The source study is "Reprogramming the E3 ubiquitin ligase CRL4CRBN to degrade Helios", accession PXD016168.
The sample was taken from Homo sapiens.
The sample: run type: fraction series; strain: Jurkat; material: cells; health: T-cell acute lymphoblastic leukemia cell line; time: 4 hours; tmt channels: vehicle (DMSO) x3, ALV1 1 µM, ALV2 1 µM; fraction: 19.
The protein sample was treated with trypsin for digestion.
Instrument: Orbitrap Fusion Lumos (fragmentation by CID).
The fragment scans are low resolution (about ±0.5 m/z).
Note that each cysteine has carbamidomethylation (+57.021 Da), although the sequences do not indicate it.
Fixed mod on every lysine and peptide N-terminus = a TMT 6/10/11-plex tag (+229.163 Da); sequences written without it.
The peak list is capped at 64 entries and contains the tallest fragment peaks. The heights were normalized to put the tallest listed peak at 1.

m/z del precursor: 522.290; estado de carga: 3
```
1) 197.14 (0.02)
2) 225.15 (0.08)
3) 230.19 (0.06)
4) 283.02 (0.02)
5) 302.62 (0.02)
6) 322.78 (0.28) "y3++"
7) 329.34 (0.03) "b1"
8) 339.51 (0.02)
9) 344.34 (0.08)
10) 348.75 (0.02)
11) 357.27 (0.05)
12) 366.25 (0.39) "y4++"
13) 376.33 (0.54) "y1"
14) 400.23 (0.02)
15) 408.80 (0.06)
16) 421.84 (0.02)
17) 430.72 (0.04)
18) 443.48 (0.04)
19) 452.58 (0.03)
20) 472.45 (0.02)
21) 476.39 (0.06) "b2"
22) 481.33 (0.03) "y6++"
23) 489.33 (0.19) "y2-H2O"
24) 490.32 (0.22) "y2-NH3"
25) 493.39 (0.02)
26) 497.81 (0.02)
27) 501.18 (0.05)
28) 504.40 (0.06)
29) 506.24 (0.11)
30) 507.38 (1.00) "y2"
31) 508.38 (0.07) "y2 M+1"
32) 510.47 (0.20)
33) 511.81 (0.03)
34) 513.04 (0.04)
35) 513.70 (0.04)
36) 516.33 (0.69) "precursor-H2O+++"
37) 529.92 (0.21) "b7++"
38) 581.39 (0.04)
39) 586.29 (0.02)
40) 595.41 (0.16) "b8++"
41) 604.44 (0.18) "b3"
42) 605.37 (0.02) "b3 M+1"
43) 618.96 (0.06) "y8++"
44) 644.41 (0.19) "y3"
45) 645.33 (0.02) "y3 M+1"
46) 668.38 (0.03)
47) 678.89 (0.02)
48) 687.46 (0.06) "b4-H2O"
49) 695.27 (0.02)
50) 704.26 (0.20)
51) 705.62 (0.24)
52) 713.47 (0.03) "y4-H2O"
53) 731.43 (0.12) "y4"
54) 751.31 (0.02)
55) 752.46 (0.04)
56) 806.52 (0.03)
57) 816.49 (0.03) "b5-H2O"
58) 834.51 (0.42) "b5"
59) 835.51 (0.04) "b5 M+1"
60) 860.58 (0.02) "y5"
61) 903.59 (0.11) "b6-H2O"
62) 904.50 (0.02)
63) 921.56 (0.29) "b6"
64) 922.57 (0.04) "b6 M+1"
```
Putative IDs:
  VFQTESHMK: almost certain
Mods: only the fixed ones
Monoisotopic mass: 1563.8485 Da
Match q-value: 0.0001
Protein: Outer kinetochore KNL1 complex subunit KNL1 (KNL1, Q8NG31)
Taxon: Homo sapiens
Precursor neutral mass: 1563.848 Da
Residues the ladder does not order: none